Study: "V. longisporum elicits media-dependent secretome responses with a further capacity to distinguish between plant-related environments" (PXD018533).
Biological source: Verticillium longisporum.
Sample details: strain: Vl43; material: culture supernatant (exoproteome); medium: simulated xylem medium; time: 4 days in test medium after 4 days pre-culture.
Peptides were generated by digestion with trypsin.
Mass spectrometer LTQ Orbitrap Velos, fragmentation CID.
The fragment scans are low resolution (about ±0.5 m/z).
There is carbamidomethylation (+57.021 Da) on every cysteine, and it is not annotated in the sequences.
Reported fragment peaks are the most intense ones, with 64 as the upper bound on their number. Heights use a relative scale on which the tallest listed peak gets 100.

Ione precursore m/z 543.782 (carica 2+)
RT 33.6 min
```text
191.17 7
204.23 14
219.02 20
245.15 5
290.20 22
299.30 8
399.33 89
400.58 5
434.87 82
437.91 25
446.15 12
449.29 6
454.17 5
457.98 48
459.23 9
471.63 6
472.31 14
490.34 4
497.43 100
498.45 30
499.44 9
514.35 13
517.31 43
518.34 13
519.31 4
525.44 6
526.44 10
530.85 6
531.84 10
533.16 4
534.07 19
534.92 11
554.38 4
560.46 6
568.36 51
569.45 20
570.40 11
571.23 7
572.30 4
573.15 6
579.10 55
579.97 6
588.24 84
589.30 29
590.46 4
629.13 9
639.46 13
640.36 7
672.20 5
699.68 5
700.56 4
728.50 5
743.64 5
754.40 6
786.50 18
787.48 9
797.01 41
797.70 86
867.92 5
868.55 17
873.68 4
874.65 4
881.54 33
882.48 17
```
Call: FAAPADPLQ[+0.9840]R - very likely
Chemical formula: C49H75N13O15; Calculated monoisotopic mass: 1085.5506 Da; Bond coverage: 4 of 9; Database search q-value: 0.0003; From protein: Carboxylic ester hydrolase (BN1708_010255, A0A0G4KPQ8); Position in protein: 64-73; Protein's organism: Verticillium longisporum; Measured neutral mass: 1085.549 Da; Order not shown by the fragments: F1-A2, P4-A5, P7-R10
Annotated peaks:
- y7(2+) or y3-18, 399.33
- y7, 797.70
- y8(2+), 434.87
- b3, 290.20
- b2, 219.02
- y8, 868.55
- y4, 514.35
- y5, 629.13
- a2, 191.17
- b6, 573.15